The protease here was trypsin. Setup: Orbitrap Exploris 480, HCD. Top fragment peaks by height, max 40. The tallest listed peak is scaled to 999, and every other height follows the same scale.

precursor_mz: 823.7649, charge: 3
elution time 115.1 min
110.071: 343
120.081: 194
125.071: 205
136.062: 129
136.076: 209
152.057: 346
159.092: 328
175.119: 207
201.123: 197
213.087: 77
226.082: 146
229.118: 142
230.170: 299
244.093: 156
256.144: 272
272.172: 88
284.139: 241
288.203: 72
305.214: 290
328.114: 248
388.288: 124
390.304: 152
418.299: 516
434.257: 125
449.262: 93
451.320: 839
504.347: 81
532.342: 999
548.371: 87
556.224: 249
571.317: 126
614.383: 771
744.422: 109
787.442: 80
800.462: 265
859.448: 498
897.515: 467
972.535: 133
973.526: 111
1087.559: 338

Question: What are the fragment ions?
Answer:
451.320  y1 +K(+304.21)
614.383  y2 +Y
800.462  y3 +W
897.515  y4 +P
449.262  y4^2+
418.299  b1 +(+304.21)-I
532.342  b2 +N
744.422  b4 +PD
859.448  b5 +D
972.535  b6 +I
1087.559  b7 +D
390.304  a1
504.347  a2
201.123  int DI-28
213.087  int PD
226.082  int EN-18
229.118  int DI
244.093  int EN
256.144  int PW-28
284.139  int PW
328.114  int PDD
556.224  int PDDID
136.076  Y immonium
159.092  W immonium
305.214  cleaved tag

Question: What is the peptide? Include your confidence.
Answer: {"(+304.21)-INPDDIDLENEPWYK(+304.21)": 0.99}

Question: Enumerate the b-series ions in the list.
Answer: b1, b2, b4, b5, b6 and b7.